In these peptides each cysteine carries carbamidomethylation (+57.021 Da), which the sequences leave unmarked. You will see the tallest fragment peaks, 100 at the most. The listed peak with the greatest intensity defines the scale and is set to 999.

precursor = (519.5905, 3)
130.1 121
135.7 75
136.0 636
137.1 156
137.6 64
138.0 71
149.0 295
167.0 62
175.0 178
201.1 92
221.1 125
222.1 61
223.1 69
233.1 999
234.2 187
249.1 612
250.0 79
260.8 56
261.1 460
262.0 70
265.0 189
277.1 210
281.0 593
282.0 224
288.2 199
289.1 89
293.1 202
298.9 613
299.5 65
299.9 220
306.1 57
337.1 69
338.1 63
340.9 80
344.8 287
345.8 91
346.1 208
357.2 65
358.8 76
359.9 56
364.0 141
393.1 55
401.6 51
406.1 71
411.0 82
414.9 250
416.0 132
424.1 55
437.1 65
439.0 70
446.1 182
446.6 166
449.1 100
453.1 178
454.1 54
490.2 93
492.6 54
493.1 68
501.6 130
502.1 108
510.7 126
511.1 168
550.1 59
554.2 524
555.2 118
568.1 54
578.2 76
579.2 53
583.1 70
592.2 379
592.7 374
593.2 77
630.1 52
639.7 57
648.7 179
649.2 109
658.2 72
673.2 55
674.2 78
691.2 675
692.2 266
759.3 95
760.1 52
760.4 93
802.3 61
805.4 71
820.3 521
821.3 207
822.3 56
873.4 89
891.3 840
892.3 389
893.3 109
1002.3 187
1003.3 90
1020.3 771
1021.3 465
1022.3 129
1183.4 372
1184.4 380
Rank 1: IFLYEAEHTFMR - 99%
Modified residues: none
Calculated monoisotopic mass: 1555.7493 Da
Matched intensity: 51%
Backbone bonds with an ion: 10 of 11
From protein: Carboxymethylenebutenolidase (Tery_0392, Q119G4)
Protein positions: 207-218
Order taken from the database: I1-F2
Peak annotations: y1 175.0; y2 306.1; y3 453.1; y4 554.2; y5 691.2; y6 820.3; y6 2+ 411.0; y7 891.3; y7 2+ 446.1; y8 1020.3; y8 2+ 511.1; y8 3+ 340.9; y9 1183.4; y9 2+ 592.2; y10 2+ 648.7; b2 261.1; y5-H2O 673.2; y6-H2O 802.3; y6-H2O 2+ 401.6; y7-H2O 2+ 437.1; y8-H2O 1002.3; y10-H2O 2+ 639.7; b8-H2O 2+ 493.1; a2 233.1; a3 or y5 2+ 346.1; imm Y 136.0; y3 M+1 454.1; y4 M+1 555.2; y5 M+1 692.2; y6 M+1 821.3; y7 M+1 892.3; y8 M+1 1021.3

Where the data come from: The material is from Trichodesmium erythraeum IMS101. Recorded for this sample: strain: IMS101. Proteolysis: trypsin. MS used: Orbitrap Fusion. The fragment scans are low resolution (about ±0.5 m/z).